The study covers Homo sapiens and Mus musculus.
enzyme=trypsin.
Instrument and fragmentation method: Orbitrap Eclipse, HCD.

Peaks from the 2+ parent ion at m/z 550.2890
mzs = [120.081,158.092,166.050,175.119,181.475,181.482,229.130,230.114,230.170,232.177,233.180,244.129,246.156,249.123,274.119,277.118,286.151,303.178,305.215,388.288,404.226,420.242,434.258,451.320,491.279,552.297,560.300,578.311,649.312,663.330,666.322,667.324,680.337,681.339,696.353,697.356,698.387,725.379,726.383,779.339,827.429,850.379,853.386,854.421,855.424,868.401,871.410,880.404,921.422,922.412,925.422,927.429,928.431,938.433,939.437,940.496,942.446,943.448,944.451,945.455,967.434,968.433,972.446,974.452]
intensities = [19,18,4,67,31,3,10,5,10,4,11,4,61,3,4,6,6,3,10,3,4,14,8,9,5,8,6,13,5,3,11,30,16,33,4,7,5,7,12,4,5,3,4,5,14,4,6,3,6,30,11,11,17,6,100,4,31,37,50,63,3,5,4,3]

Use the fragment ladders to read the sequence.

Converting the precursor at m/z 550.2890 (2+) to neutral mass gives 1098.563 Da.

y series, C-terminal residue first, counted from water plus a proton (19.018):
y1 175.119: +156.101 = R
y2 246.156: +71.037 = A
y 666.322: +420.166 = a gap, left open
Difference between MH+ and the last y ion: 433.25 = E with the terminal +304.21

Stepping through the b ions from the N-terminus, beginning from a proton (1.007):
b1 434.258: +433.251 = E with the terminal +304.21
b2 491.279: +57.021 = G
b3 578.311: +87.032 = S
b4 725.379: +147.068 = F
b5 854.421: +129.042 = E
Subtracting water and the last b ion from MH+: 227.14 = tentatively A + R, or L/I + N, or Q + V, order unknown

We match the spectrum to [TMTpro]-EGSFEAR, calculated mass 1098.563 Da.

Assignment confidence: secure
Ion assignments:
y1 +R 175.12
y2 +A 246.16
y6 666.32
b1 +[TMTpro]-E 434.26
b2 +G 491.28
b3 +S 578.31
b4 +F 725.38
b5 +E 854.42
y1-17 158.09
y2-17 229.13
b3-18 560.30
immonium F 120.08
cleaved tag 305.22